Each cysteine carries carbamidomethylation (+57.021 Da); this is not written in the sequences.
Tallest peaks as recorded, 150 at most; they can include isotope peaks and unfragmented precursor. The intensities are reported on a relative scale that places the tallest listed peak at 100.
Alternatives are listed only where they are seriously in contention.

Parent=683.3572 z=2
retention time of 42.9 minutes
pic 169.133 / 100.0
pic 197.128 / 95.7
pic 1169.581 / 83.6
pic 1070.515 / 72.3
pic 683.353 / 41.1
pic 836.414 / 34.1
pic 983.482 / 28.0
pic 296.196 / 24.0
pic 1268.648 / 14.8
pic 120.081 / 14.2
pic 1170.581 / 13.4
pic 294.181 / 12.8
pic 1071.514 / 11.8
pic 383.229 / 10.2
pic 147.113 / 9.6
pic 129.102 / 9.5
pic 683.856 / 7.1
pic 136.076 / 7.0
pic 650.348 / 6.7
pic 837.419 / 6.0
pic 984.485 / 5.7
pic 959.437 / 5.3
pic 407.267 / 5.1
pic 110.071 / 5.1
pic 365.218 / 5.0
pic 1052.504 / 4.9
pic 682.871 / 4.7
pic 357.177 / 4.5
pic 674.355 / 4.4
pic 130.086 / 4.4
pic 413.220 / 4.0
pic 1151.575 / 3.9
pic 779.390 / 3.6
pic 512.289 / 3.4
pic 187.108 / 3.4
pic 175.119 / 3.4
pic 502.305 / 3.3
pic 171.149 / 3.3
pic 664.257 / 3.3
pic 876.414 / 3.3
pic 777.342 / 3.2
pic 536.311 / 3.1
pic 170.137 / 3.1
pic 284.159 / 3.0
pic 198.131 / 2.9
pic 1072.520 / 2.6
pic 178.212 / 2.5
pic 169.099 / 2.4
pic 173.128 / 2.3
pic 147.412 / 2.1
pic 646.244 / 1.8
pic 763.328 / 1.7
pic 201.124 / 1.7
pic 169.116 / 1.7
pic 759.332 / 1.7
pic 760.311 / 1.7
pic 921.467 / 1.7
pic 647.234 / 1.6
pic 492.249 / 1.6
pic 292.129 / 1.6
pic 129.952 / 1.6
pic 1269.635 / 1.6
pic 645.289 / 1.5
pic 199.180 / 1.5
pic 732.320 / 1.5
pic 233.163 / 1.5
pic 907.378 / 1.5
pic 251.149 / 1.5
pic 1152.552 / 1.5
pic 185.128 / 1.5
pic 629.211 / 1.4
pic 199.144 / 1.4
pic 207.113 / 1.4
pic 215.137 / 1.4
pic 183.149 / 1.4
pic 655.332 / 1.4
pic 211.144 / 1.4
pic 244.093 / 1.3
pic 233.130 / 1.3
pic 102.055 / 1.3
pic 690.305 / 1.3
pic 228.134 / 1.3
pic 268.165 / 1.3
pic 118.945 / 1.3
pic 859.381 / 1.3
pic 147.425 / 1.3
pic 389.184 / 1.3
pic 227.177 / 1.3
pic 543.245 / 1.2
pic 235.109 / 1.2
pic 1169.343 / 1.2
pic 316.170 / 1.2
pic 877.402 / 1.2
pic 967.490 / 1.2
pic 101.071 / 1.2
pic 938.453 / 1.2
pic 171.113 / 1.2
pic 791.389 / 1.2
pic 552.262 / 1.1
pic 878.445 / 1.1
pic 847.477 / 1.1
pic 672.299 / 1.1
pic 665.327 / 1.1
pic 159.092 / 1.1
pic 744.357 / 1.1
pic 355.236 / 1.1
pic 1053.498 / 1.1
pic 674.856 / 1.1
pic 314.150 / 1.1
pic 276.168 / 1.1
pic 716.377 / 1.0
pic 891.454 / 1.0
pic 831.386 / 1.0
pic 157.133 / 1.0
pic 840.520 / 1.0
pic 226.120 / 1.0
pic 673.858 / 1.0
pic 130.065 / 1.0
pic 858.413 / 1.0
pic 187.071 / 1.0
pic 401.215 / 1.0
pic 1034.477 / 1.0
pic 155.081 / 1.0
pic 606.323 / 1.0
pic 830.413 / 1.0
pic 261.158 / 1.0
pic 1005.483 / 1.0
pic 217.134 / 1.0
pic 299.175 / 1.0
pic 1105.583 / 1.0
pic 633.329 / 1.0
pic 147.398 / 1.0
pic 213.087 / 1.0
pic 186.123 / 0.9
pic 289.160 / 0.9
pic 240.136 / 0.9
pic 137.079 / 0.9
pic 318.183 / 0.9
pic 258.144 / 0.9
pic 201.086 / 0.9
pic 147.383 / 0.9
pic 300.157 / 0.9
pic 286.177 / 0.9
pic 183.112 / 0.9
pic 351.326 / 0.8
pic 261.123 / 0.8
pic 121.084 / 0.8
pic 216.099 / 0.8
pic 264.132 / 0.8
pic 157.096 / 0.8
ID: PVVSFGENELFK - secure
Calculated monoisotopic mass: 1364.6976 Da
Precursor error: +1.6 ppm
Share of listed intensity explained: 83%
Backbone bonds with an ion: 11 of 11
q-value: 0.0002
Neutral mass: 1364.700 Da
Peptide ends: one end was not made by the enzyme
Peak identities: 169.13: a2; 197.13: b2; 1169.58: y10; 1070.52: y9; 683.35: precursor(2+); 836.41: y7; 983.48: y8; 296.20: b3; 1268.65: y11; 120.08: F immonium; 1170.58: y10+i; 294.18: y2; 1071.51: y9+i; 383.23: b4; 147.11: y1; 129.10: y1-H2O; 683.86: precursor(2+)+i; 650.35: y5; 837.42: y7+i; 984.49: y8+i; 959.44: b9; 407.27: y3; 365.22: b4-H2O; 1052.50: y9-H2O; 357.18: internal NEL; 674.36: precursor-H2O(2+); 130.09: y1-NH3; 1151.58: y10-H2O; 779.39: y6; 512.29: b5-H2O; 187.11: internal VS; 171.15: internal VV-CO; 536.31: y4; 170.14: a2+i; 198.13: b2+i; 1072.52: y9+2i; 169.10: internal VS-H2O; 492.25: y8(2+); 292.13: internal SFG; 1269.64: y11+i; 233.16: internal LF-CO; 1152.55: y10-NH3; 199.14: internal VV; 207.11: internal SF-CO; 244.09: internal EN; 102.06: E immonium; 268.17: internal VVS-H2O; 235.11: internal SF; 355.24: a4; 1053.50: y9-H2O+i; 674.86: precursor-H2O(2+)+i; 276.17: y2-H2O; 187.07: internal GE; 261.16: internal LF; 633.33: y5-NH3; 286.18: internal VVS; 121.08: F immonium+i; 216.10: internal EN-CO

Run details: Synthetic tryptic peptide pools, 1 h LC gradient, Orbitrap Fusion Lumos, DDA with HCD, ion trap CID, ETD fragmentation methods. Conditions of this sample: run type: standard; material: synthetic tryptic peptide pool. Fragmentation | HCD. No biological sample was used; the peptides were synthesised.